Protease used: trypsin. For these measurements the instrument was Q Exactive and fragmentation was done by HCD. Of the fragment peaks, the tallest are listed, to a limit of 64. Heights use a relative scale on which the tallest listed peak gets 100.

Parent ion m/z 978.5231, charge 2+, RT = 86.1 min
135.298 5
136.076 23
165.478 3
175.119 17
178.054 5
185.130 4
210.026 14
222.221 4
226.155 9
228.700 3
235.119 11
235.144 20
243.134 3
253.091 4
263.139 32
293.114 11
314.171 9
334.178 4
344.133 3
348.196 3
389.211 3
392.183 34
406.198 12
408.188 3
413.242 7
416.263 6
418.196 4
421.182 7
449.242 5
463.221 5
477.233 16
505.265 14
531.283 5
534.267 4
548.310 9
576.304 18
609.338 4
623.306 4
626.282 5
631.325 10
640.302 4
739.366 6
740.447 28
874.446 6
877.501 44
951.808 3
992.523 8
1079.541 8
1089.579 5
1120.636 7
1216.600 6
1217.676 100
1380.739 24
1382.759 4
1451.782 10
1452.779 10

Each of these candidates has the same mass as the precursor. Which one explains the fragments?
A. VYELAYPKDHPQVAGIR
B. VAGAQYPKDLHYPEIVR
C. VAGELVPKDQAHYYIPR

Option: A; peptide: VYELAYPKDHPQVAGIR. The number of matched b and y ions is 17 for A, 1 for B and 2 for C.

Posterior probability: 99%
Peaks accounted for: 175.119: y1, 416.263: y4, 740.447: y7, 877.501: y8, 992.523: y9, 1120.636: y10, 1217.676: y11, 609.338: y11 2+, 1380.739: y12, 1451.782: y13, 263.139: b2, 392.183: b3, 505.265: b4, 576.304: b5, 739.366: b6, 1079.541: b9, 1216.600: b10, 235.144: a2, 548.310: a5, 185.130: internal LA, 226.155: internal PK, 235.119: internal HP, 243.134: internal EL, 293.114: internal YE, 314.171: internal ELA, 406.198: internal YEL, 477.233: internal YELA, 136.076: imm(Y), 1452.779: y13 13C